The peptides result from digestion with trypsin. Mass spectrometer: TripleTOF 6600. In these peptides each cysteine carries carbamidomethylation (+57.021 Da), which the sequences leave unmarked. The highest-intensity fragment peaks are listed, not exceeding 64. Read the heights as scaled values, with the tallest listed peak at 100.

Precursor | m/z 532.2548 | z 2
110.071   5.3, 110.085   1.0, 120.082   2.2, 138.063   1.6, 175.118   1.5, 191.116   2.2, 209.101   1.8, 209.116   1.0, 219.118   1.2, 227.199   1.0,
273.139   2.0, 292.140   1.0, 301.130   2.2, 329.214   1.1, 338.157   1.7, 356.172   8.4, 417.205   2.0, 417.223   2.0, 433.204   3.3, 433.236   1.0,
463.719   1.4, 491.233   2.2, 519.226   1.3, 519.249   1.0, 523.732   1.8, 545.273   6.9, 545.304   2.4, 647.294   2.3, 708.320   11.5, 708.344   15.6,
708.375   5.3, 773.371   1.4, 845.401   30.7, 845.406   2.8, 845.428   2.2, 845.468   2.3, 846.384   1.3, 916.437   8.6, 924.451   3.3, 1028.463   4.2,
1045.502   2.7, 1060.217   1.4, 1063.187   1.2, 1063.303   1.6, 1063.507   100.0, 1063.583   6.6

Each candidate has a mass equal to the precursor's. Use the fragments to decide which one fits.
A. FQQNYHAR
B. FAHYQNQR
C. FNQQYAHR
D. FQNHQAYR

FAHYQNQR, candidate B. Tally of matched b and y ions: 2 for A, 10 for B, 2 for C and 2 for D.

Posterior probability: 0.99
Assigned peaks:
- y1, 175.118
- y3, 417.223
- y4, 545.273
- y4(2+), 273.139
- y5, 708.344
- y6, 845.401
- y7, 916.437
- b3, 356.172
- b4, 519.226
- b5, 647.294
- b3-18, 338.157
- a2, 191.116
- p, 1063.507
- immonium H, 110.071
- immonium F, 120.082